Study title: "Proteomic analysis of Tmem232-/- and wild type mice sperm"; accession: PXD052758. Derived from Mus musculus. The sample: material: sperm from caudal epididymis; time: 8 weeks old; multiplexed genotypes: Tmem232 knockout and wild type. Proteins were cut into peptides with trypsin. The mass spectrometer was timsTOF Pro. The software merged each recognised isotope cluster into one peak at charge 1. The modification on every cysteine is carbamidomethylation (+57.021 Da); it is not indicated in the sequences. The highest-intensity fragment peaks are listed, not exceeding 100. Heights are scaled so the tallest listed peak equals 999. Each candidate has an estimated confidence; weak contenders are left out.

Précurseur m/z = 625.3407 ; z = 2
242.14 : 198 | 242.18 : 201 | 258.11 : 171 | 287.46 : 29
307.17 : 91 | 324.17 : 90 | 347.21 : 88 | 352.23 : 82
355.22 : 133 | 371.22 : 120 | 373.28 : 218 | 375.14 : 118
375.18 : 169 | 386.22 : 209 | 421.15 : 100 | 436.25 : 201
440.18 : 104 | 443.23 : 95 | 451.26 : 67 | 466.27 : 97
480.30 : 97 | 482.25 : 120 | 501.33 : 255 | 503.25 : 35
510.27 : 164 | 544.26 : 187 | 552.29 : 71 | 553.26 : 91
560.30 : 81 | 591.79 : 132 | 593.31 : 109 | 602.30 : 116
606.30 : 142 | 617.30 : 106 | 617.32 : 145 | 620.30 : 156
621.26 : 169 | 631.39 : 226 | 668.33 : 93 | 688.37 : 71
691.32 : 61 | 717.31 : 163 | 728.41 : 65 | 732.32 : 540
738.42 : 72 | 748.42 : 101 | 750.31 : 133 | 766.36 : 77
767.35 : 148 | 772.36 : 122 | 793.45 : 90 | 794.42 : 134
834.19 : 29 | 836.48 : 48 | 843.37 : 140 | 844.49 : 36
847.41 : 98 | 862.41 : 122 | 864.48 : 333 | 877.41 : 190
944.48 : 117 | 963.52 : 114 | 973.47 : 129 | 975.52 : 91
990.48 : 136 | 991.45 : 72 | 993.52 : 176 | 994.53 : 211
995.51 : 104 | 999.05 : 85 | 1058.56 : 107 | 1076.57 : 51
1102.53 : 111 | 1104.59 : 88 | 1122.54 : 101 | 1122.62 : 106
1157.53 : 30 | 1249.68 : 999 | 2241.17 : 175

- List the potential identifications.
  KQEAYEQLLK [near certain]

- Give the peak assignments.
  [(373.28, "y3"), (375.18, "b6²⁺"), (501.33, "y4"), (552.29, "b9²⁺"), (602.30, "b5-H2O"), (620.30, "b5"), (732.32, "b6-NH3"), (793.45, "y6"), (864.48, "y7"), (877.41, "b7"), (973.47, "b8-NH3"), (975.52, "y8-H2O"), (990.48, "b8"), (993.52, "y8"), (994.53, "y8 M+1")]